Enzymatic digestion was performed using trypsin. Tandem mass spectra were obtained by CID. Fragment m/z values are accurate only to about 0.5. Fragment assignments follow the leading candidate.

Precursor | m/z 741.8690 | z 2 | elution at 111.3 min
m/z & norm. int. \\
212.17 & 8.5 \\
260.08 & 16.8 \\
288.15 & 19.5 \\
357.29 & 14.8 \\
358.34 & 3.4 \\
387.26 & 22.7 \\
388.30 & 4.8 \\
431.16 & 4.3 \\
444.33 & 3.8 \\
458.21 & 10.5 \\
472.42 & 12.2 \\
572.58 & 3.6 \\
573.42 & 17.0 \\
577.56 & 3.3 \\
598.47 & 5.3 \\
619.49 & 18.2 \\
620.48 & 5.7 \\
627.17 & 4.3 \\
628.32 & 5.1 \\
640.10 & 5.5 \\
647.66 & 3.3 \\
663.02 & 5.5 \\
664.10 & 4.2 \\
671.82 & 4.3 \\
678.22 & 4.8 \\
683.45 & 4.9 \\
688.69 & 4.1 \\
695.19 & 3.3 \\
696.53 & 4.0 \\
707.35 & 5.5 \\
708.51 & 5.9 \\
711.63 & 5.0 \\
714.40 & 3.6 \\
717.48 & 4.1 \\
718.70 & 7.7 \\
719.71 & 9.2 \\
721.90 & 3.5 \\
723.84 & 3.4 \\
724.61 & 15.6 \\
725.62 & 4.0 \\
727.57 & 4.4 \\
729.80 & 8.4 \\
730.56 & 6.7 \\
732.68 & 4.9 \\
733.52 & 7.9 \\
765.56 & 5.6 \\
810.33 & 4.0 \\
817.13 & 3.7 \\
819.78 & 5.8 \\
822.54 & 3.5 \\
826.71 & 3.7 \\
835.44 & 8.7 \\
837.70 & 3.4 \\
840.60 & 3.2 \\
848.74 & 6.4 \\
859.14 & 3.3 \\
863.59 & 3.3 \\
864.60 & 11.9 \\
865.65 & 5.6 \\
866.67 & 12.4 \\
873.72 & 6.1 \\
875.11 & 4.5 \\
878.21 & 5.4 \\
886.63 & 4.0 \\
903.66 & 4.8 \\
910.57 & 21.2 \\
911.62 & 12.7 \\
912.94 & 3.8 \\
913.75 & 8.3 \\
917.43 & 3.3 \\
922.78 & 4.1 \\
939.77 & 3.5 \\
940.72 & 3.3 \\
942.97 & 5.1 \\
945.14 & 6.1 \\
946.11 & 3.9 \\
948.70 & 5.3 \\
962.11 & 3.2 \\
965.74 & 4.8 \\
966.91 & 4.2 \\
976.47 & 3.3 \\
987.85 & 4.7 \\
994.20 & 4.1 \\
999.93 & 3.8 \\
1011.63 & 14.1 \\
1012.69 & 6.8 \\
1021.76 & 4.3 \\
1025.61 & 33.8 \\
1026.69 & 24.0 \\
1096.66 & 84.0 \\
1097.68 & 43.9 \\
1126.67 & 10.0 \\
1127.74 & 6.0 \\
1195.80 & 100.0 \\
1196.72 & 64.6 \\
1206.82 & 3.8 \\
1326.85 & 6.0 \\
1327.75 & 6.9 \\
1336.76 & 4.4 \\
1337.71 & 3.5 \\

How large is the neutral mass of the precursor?
M = (m/z − 1.00728) × 2 = 1481.723 Da.

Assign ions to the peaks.
mz,ion
357.29,y3 +PLK
472.42,y4 +D
619.49,y5 +F
910.57,y7 +YQ
1025.61,y8 +D
1096.66,y9 +A
1195.80,y10 +V
1326.85,y11 +M
288.15,b2 +[Carbamidomethyl]-VM
387.26,b3 +V
458.21,b4 +A
573.42,b5 +D
864.60,b7 +YQ
1011.63,b8 +F
1126.67,b9 +D
1336.76,b11 +PL
260.08,y2 or a2
358.34,y3 isotope
388.30,b3 isotope
620.48,y5 isotope
865.65,b7 isotope
911.62,y7 isotope
1012.69,b8 isotope
1026.69,y8 isotope
1097.68,y9 isotope
1127.74,b9 isotope
1196.72,y10 isotope
1337.71,b11 isotope

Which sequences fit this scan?
[Carbamidomethyl]-VMVADYQFDPLK
Reliability: good, 85%
Could also be: anything else (speculative, 15%)

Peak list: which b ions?
b2, b3, b4, b5, b7, b8, b9 and b11.

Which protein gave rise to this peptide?
Large ribosomal subunit protein bL25 (rplY, Q99WA2), residues 72 to 83.

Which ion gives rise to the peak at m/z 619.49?
Assignment for m/z 619.49: y5, i.e. the last 5 residues (FDPLK), charge 1+.